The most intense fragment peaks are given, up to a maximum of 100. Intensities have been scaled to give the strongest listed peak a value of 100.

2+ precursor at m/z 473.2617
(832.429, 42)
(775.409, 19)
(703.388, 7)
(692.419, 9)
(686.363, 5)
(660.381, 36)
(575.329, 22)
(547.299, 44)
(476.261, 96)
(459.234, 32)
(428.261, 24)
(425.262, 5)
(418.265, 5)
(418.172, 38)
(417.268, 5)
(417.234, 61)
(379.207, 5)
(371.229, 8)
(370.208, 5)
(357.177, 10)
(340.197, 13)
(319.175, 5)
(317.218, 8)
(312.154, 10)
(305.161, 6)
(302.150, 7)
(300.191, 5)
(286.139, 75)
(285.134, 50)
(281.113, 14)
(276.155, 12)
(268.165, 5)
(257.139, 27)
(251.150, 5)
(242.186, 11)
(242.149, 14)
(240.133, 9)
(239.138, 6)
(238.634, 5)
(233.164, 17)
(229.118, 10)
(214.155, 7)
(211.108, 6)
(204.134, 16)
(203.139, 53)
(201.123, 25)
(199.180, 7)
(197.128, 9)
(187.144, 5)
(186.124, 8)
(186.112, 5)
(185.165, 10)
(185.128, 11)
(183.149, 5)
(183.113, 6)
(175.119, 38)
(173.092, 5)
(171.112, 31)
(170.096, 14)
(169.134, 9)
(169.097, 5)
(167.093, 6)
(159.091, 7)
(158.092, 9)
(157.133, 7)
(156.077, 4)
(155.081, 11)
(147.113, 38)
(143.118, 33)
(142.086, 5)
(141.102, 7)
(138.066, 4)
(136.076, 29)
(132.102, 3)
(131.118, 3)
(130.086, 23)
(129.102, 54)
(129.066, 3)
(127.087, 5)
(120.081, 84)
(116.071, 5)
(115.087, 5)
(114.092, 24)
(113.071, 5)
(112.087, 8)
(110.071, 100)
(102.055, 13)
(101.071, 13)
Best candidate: LGDLAPGFR
Conf.: near certain
Modifications: none
Calculated monoisotopic mass: 944.5080 Da
Error: +0.9 ppm
Explained intensity: 37%
Cleavages seen: 7 of 8
From protein: Perilipin-4 (PLIN4, A0A3Q2LFC7)
Organism: Equus caballus
Precursor neutral mass: 944.509 Da
Ions assigned: {"immonium R-NH3": 112.087, "immonium F": 120.081, "a2": 143.118, "y1-NH3": 158.092, "b2": 171.112, "y1": 175.119, "y4 2+": 238.634, "b3": 286.139, "int(PGF)": 302.150, "y2-NH3": 305.161, "int(GDLA)": 357.177, "y3": 379.207, "y4-NH3": 459.234, "y4": 476.261, "y5": 547.299, "y6": 660.381, "y7": 775.409, "y8": 832.429}

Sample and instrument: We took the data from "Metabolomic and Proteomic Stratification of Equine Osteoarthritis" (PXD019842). The specimen is from Equus caballus. Recorded for this sample: material: synovial fluid; extract: ProteoMiner depleted. Proteins were subjected to digestion with trypsin. Source instrument: Q Exactive.